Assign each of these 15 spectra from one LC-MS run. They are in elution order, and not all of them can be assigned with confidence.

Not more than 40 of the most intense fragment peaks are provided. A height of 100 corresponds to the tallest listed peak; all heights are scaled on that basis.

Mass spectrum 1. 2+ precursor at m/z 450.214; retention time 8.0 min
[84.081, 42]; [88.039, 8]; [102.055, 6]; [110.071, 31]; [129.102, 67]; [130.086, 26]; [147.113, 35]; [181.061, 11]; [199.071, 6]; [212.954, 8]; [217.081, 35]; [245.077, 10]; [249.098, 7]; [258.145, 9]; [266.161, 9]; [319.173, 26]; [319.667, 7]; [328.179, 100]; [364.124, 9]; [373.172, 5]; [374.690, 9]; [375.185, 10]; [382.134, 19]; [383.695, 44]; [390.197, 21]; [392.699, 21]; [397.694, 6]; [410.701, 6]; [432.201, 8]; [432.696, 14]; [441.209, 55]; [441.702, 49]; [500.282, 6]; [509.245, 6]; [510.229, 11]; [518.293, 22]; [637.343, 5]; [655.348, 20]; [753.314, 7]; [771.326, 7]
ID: DEHKNEK
Estimated confidence: 0.98
Close rivals: none in contention
Theoretical neutral mass: 898.4145 Da; Intensity explained: 89%; Cleavages seen: 5 of 6; Protein: NADH dehydrogenase [ubiquinone] 1 beta subcomplex subunit 9 (NDUFB9, Q02369); Taxon: Bos taurus; Neutral mass: 898.413 Da
Fragment assignments:
y5(2+)	328.18
y1-H2O	129.10
precursor-H2O(2+)	441.21
precursor-NH3(2+)	441.70
y6-H2O(2+)	383.70
imm K-NH3	84.08
a2	217.08
y1	147.11
imm H	110.07
y5-H2O(2+)	319.17
y1-NH3	130.09
y4	518.29
y3	390.20
y6(2+)	392.70
y5	655.35
b3	382.13
b4	510.23
b2	245.08
b3-H2O	364.12
internal HK	266.16
y2-H2O	258.15
a1	88.04
b6	753.31
y5-NH3(2+)	319.67
imm E	102.06
y4-H2O	500.28
internal EHKN	509.25
y5-H2O	637.34
y3-NH3	373.17

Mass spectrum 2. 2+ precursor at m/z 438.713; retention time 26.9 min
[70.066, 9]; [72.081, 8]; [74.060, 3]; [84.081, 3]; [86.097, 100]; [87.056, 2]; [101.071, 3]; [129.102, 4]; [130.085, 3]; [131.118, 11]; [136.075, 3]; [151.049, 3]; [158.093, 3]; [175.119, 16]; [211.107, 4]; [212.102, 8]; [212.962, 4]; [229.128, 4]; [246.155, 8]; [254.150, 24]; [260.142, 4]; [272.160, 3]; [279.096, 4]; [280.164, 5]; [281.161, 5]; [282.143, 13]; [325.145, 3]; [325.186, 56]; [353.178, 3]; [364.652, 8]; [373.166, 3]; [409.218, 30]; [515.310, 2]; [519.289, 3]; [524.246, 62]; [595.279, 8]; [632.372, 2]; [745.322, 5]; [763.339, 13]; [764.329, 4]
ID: IN[-17.0265]AADYAR
Estimated confidence: 0.75
Close rivals: other (confidence 0.25)
Neutral mass: 875.411 Da
Fragment assignments:
imm L/I	86.10
y4	524.25
a4	325.19
y3	409.22
a3	254.15
y1	175.12
b3	282.14
y7	763.34
y5	595.28
y2	246.16
y7-H2O	745.32
b2	211.11
internal DY	279.10
y2-NH3	229.13
y6-NH3(2+)	325.15
imm Y	136.08
y7-H2O(2+)	373.17
b4	353.18
y1-NH3	158.09

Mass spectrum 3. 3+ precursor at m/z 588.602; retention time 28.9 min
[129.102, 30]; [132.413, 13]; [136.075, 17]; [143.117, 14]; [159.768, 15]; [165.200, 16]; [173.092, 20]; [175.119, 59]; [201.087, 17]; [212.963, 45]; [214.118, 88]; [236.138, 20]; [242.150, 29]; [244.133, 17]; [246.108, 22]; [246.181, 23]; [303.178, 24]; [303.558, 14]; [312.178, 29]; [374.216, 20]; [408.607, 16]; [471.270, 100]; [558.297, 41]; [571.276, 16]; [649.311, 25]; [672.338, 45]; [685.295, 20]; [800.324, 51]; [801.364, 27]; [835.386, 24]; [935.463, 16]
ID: VNLEESSGM[+15.9949]ENSPAGAR
Estimated confidence: 0.90
Close rivals: none in contention
Theoretical neutral mass: 1762.7792 Da; Intensity explained: 44%; Cleavages seen: 7 of 16; Protein: Sec1 family domain-containing protein 1 (SCFD1, A0AAA9RXC4); Taxon: Bos taurus; Neutral mass: 1762.784 Da
Fragment assignments:
y5	471.27
b2	214.12
y1	175.12
y7	672.34
y6	558.30
y3	303.18
y5(2+)	236.14
y4	374.22

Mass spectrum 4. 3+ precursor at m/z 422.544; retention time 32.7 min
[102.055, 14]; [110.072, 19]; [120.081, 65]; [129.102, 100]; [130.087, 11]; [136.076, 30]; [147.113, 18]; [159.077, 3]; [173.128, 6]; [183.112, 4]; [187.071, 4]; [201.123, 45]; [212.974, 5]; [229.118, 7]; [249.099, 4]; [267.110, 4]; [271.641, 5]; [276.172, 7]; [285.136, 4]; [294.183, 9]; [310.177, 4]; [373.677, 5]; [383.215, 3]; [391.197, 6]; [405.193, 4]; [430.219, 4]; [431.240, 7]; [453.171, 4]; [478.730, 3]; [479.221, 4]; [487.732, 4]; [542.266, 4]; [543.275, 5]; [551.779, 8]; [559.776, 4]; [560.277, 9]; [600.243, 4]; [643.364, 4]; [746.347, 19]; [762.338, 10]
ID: no confident match
Neutral mass: 1264.610 Da

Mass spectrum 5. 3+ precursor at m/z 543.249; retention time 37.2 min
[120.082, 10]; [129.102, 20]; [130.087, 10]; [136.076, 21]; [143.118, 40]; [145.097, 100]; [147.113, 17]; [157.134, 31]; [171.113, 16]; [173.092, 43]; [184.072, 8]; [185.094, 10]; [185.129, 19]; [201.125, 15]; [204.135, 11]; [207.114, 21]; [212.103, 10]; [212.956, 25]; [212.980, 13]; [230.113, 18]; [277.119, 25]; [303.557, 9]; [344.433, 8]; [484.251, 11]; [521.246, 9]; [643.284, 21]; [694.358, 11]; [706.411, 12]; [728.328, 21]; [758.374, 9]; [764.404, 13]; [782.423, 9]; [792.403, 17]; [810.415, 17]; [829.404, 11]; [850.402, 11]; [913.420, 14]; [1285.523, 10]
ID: TAGIDEQENWHE[+14.0157]GK
Estimated confidence: 0.85
Close rivals: other (confidence 0.15)
Theoretical neutral mass: 1626.7274 Da; Intensity explained: 53%; Cleavages seen: 8 of 13; Protein: Cytosol aminopeptidase (LAP3, P00727); Taxon: Bos taurus; Neutral mass: 1626.725 Da
Fragment assignments:
a2	145.10
b2	173.09
internal GI-CO	143.12
y12(2+)	728.33
y10(2+)	643.28
y1-H2O	129.10
b3	230.11
y1	147.11
internal GI	171.11
y7	913.42
y4	484.25
y2	204.14
y1-NH3	130.09
y10	1285.52
b3-H2O	212.10
y8(2+)	521.25

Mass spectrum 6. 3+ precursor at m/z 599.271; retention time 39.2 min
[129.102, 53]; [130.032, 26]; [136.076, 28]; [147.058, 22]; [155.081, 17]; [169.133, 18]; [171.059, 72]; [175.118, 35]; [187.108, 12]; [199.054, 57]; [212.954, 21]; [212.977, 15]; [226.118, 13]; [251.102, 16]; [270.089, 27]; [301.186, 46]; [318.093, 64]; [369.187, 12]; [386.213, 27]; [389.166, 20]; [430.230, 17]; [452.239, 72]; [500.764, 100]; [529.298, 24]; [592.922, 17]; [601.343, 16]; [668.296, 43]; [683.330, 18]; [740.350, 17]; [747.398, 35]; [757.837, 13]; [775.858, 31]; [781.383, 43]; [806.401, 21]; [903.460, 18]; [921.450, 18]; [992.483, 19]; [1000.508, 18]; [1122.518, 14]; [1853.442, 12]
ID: C[+71.0371]AADDKEAC[+71.0371]FAVEGPK
Estimated confidence: 0.99
Close rivals: none in contention
Theoretical neutral mass: 1794.7917 Da; Intensity explained: 24%; Cleavages seen: 8 of 15; Protein: Albumin (ALB, P02769); Taxon: Bos taurus; Neutral mass: 1794.791 Da
Fragment assignments:
y1-H2O	129.10
y3	301.19
y7	747.40
y14(2+)	775.86
y5	529.30
a1	147.06
y9	992.48
y8	921.45
y4	430.23
y13(2+)	740.35

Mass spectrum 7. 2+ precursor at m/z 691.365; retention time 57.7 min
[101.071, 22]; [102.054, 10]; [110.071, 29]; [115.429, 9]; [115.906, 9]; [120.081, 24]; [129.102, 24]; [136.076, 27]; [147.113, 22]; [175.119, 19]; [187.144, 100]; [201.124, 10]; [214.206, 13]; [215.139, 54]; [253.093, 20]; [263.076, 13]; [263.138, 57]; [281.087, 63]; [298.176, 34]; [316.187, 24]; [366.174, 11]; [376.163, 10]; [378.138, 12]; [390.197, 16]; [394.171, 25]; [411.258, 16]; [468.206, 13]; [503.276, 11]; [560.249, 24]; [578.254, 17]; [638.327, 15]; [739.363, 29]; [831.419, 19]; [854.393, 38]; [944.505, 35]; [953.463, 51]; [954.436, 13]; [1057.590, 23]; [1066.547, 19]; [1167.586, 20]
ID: TLTIVDTGIGM[+31.9898]TK
Estimated confidence: 0.45
Close rivals: TLTLVDTGIGM[+31.9898]TK (confidence 0.45)
Neutral mass: 1380.715 Da
Fragment assignments (top candidate):
a2	187.14
b2	215.14
y9	953.46
y8	854.39
b3-H2O	298.18
y7	739.36
y1-H2O	129.10
b3	316.19
y1	147.11
y11	1167.59
y10	1066.55
b4-H2O	411.26

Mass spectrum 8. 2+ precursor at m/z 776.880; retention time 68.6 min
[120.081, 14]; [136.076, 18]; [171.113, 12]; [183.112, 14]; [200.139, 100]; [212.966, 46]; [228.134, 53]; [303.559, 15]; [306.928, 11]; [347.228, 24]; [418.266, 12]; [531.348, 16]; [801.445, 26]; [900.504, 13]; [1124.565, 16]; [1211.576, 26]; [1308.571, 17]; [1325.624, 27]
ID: NLNSDM[+31.9898]DSILASLK
Estimated confidence: 0.35
Close rivals: other (confidence 0.65)
Neutral mass: 1551.745 Da
Fragment assignments:
a2	200.14
b2	228.13
y12	1325.62
y11	1211.58
y3	347.23
y5	531.35
y4	418.27

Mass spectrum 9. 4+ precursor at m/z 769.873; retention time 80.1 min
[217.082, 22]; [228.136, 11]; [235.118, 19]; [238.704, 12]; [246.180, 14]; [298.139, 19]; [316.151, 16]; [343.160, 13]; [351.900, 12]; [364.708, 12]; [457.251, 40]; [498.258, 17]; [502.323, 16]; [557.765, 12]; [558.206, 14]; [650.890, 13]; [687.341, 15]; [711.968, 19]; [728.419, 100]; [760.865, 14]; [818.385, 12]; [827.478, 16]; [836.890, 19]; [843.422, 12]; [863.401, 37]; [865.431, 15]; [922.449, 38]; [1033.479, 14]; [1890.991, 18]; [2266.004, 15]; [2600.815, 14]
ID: DTVTVNEVTASISSPSEEDASEVPELLEK picked at isotope +1
Estimated confidence: 0.50
Close rivals: DTVTVN[+0.9840]EVTASISSPSEEDASEVPELLEK (confidence 0.05); other (confidence 0.45)
Neutral mass: 3075.463 Da (M+1 peak)
Fragment assignments (top candidate):
y6	728.42
b2	217.08
b3-H2O	298.14
b5-H2O	498.26
y7	827.48
y4	502.32
b3	316.15
internal PSEED	558.21
internal VNE	343.16
y6(2+)	364.71

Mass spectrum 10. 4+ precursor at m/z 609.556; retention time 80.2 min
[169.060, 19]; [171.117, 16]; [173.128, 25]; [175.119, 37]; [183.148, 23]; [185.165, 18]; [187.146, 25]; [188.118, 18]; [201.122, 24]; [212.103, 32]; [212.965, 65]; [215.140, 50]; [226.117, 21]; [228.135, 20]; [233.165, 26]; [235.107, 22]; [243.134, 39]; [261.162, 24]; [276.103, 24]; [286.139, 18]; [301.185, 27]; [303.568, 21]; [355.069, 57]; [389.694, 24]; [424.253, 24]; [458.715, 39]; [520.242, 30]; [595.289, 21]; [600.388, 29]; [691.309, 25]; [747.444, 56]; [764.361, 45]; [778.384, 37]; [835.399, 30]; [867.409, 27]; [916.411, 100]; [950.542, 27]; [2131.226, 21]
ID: KDEFPFALEVQTLPQTC[+71.0371]DGPK picked at isotope +1
Estimated confidence: 0.90
Close rivals: none in contention
Theoretical neutral mass: 2433.1886 Da; Intensity explained: 27%; Cleavages seen: 6 of 20; Protein: Alpha-2-macroglobulin (A2M, Q7SIH1); Taxon: Bos taurus; Neutral mass: 2434.195 Da (M+1 peak)
Fragment assignments:
y8	916.41
b6	764.36
y8(2+)	458.72
b7	835.40
b4	520.24
y3	301.19
y6	691.31
b2-H2O	226.12

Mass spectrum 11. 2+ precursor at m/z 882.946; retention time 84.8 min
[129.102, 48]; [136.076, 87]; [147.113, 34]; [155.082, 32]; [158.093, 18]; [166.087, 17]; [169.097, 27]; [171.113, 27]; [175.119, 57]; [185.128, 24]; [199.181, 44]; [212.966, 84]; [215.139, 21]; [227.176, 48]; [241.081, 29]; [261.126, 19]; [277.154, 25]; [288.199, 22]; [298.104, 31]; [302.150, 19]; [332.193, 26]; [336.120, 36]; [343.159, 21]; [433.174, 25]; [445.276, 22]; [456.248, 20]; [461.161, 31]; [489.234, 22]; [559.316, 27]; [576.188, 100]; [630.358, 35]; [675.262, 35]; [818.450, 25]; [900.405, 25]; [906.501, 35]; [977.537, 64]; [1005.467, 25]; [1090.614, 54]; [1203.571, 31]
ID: EQ[-17.0265]GYDVIAYLANIGQK
Estimated confidence: 0.70
Close rivals: other (confidence 0.30)
Neutral mass: 1763.877 Da
Fragment assignments:
b5	576.19
imm Y	136.08
y9	977.54
y10	1090.61
y1-H2O	129.10
internal GYD	336.12
y8	906.50
b6	675.26
y6	630.36
y1	147.11
b4	461.16
b3	298.10
b2	241.08
internal IG	171.11
y5	559.32
y3	332.19
internal YL	277.15
internal IA	185.13
y4	445.28

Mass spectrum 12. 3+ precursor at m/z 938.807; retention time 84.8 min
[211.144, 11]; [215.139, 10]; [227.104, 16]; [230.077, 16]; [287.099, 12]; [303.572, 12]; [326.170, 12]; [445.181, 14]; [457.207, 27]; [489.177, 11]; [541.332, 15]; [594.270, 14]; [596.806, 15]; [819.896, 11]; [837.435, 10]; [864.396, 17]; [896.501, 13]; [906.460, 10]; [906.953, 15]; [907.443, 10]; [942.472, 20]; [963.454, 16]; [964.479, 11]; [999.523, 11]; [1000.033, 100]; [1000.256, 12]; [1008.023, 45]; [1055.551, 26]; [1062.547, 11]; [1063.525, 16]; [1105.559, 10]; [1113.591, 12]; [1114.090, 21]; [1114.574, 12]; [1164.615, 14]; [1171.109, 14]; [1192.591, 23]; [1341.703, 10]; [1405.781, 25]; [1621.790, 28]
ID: RIEDLWELHPSFDIVVNC[+71.0371]SGLGSR picked at isotope +1
Estimated confidence: 0.90
Close rivals: none in contention
Theoretical neutral mass: 2812.3966 Da; Intensity explained: 25%; Cleavages seen: 7 of 23; Protein: D-aspartate oxidase (DDO, P31228); Taxon: Bos taurus; Neutral mass: 2813.399 Da (M+1 peak)
Fragment assignments:
y15	1621.79
b8	1055.55
b9	1192.59
b7	942.47
y8	864.40
y9	963.45
b9(2+)	596.81
a9	1164.62
y10	1062.55
b13(2+)	819.90

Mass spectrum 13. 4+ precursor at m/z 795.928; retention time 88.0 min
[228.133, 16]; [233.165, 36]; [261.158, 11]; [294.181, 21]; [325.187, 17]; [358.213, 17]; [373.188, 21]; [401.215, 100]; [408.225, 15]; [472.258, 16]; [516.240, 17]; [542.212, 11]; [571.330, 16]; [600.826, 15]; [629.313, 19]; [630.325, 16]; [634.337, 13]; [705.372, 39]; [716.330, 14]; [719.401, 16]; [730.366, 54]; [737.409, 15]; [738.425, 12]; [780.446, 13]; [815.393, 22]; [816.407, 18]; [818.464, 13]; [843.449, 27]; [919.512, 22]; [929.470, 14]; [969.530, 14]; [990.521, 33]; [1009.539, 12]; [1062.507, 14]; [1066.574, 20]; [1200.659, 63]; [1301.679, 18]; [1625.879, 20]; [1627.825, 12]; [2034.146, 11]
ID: MIQVVDEIDSIPTLPNLTPLFITIDPER picked at isotope +1
Estimated confidence: 0.85
Close rivals: other (confidence 0.15)
Theoretical neutral mass: 3178.6836 Da; Intensity explained: 60%; Cleavages seen: 12 of 27; Protein: Protein SCO1 homolog, mitochondrial (SCO1, A1A4J8); Taxon: Bos taurus; Neutral mass: 3179.683 Da (M+1 peak)
Fragment assignments:
y3	401.22
y10	1200.66
y6	730.37
internal LF-CO	233.17
y8	990.52
y7	843.45
b7	815.39
b3	373.19
y14	1625.88
y5	629.31
internal PLF	358.21
internal LPN	325.19
y4	516.24
internal QV	228.13
b5	571.33
b4	472.26
y10(2+)	600.83
internal LF	261.16

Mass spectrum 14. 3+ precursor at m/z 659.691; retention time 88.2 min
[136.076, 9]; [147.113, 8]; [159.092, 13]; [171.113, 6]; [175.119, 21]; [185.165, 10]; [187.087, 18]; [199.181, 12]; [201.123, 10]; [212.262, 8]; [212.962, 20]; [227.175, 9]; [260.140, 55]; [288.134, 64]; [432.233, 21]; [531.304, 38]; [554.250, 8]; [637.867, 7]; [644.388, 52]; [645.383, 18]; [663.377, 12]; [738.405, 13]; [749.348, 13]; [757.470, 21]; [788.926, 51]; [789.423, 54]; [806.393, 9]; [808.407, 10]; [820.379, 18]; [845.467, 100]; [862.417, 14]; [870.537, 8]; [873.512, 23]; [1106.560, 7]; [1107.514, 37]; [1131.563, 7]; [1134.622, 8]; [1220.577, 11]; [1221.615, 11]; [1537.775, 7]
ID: TWITNSPVADLLIVWAR with a sodium ion in place of a proton (+21.982 Da) (unlocalised)
Estimated confidence: 0.90
Close rivals: none in contention
Protein: Glutaryl-CoA dehydrogenase, mitochondrial (GCDH, Q2KHZ9); Taxon: Bos taurus; Neutral mass: 1976.051 Da
Fragment assignments:
y15(2+)	845.47
b2	288.13
a2	260.14
y14(2+) M+1	789.42
y5	644.39
y14(2+)	788.93
y4	531.30
b10	1107.51
y3	432.23
y1	175.12
y6	757.47
y13(2+)	738.41
imm W	159.09
internal LL-CO	199.18
internal LL	227.18
y11(2+)	637.87
internal VA	171.11

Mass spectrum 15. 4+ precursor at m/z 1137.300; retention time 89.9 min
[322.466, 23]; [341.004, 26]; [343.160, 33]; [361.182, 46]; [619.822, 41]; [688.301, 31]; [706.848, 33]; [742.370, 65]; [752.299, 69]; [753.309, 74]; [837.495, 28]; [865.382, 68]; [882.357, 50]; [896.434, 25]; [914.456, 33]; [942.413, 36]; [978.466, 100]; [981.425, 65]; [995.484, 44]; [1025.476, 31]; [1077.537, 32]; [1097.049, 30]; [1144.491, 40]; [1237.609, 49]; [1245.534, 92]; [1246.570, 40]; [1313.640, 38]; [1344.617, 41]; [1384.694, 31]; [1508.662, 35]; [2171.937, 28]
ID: RQEGYVYVLEFYGTNTLEVIHVSENM[+15.9949]LVTYVENYDGER picked at isotope +1
Estimated confidence: 0.75
Close rivals: RQEGYVYVLEFYGTNTLEVIHVSEN[+0.9840]M[+15.9949]LVTYVENYDGER (confidence 0.05); other (confidence 0.20)
Neutral mass: 4545.171 Da (M+1 peak)
Fragment assignments (top candidate):
b8-NH3	978.47
y10	1245.53
y6	753.31
y8	981.43
y7	882.36
b10	1237.61
y3	361.18
b8	995.48
y11	1344.62
y9	1144.49
internal VEN	343.16
b11	1384.69
b7	896.43

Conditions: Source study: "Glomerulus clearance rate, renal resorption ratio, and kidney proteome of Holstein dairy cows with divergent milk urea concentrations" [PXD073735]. Taxon: Bos taurus. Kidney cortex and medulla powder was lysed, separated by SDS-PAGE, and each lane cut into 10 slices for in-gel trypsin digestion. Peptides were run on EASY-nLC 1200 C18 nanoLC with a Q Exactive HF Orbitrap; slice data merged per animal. The sample: strain: German Holstein; material: kidney cortex and medulla; medium: total mixed ration, 15% crude protein. Enzyme used for proteolysis: trypsin. Instrument of acquisition: Q Exactive HF.